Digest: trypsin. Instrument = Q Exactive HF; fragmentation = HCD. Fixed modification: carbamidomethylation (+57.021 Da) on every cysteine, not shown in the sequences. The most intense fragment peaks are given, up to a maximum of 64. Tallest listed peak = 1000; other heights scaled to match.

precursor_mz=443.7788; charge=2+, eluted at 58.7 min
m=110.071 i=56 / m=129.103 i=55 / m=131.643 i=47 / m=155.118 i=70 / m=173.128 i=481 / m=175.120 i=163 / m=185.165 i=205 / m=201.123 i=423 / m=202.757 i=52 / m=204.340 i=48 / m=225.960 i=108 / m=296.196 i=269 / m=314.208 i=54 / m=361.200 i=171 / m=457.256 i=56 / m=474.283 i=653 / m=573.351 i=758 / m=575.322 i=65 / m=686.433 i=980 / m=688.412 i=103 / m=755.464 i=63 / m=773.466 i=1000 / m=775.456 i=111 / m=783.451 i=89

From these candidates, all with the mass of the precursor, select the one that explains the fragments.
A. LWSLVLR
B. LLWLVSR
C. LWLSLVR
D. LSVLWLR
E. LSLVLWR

(E)
Counting the matched b and y ions gives 2 for A, 2 for B, 2 for C, 5 for D and 8 for E.

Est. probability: 99%
Labelled peaks:
- a2+, 173.128
- y1+, 175.120
- b2+, 201.123
- b3-H2O+, 296.196
- b3+, 314.208
- y2+, 361.200
- y3-NH3+, 457.256
- y3+, 474.283
- y4+, 573.351
- y5+, 686.433
- y6-H2O+, 755.464
- y6+, 773.466